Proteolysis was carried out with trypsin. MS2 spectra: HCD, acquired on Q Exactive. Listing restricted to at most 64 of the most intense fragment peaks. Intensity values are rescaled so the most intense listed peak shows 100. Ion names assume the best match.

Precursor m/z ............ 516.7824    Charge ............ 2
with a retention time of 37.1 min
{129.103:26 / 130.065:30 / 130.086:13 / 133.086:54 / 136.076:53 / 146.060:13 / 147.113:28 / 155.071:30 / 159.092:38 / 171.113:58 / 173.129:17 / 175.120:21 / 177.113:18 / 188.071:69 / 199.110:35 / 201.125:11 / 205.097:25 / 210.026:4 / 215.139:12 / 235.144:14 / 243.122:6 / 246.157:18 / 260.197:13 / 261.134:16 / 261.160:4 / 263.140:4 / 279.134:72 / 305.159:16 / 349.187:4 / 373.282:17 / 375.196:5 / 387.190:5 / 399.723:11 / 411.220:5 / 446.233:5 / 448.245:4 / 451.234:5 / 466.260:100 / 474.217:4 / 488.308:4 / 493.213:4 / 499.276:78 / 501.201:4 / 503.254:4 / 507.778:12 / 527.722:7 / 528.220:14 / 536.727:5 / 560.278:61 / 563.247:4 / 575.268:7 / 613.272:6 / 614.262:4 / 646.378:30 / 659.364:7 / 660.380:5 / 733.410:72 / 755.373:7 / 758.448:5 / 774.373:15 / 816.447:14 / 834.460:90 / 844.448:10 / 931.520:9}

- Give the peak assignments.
  y1 +K 147.113; y2 +L 260.197; y3 +L 373.282; y4 +D 488.308; y6 +SA 646.378; y7 +S 733.410; y8 +T 834.460; y9 +P 931.520; y9^2+ 466.260; b2 +TP 199.110; b4 +TS 387.190; b5 +S 474.217; y1-18 129.103; y1-17 130.086; y8-18 816.447; a2 171.113; p-18^2+ 507.778

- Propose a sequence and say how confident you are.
  TPTSSADLLK - high

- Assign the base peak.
  For m/z 466.260, the assignment is y9^2+: the last 9 residues (PTSSADLLK), charge 2+.

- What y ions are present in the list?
  y1, y2, y3, y4, y6, y7, y8 and y9.